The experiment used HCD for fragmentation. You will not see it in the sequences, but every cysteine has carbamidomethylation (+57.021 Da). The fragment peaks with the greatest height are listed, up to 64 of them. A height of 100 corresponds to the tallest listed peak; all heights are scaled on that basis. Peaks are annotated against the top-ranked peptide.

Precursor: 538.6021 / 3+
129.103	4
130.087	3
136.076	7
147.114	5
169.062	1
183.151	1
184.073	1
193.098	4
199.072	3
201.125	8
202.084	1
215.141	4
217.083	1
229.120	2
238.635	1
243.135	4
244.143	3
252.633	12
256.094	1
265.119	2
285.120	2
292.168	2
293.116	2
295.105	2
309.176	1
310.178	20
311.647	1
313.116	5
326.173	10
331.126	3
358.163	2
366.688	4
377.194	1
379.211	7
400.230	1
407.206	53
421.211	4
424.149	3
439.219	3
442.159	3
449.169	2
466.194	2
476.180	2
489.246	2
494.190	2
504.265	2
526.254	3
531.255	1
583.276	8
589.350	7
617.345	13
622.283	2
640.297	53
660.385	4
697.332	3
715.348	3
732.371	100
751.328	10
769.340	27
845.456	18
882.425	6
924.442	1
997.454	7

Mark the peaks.
y1 +K	147.114
y2 +Y	310.178
y3 +E	439.219
y4 +S	526.254
y5 +G	583.276
y6 +G	640.297
y7 +E	769.340
y8 +L	882.425
y9 +D	997.454
b2 +RS	244.143
b3 +Y	407.206
b4 +P	504.265
b4^2+	252.633
b5 +L	617.345
b5^2+	309.176
b6 +D	732.371
b6^2+	366.688
b7 +L	845.456
y1-18	129.103
y1-17	130.087
y2-18	292.168
y3-18	421.211
y6-18	622.283
y6-18^2+	311.647
y7-18	751.328
b6-17	715.348
a3	379.211
a5	589.350
int GGS-18	184.073
int SE-18	199.072
int LD-28	201.125
int GGS	202.084
int LE-28	215.141
int SE	217.083
int LD	229.120
int LE	243.135
int EY-28	265.119
int EY	293.116
int PLD	326.173
int EGGS	331.126
int DLE	358.163
immonium Y	136.076

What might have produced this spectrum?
{"RSYPLDLEGGSEYK": "near certain, 99%"}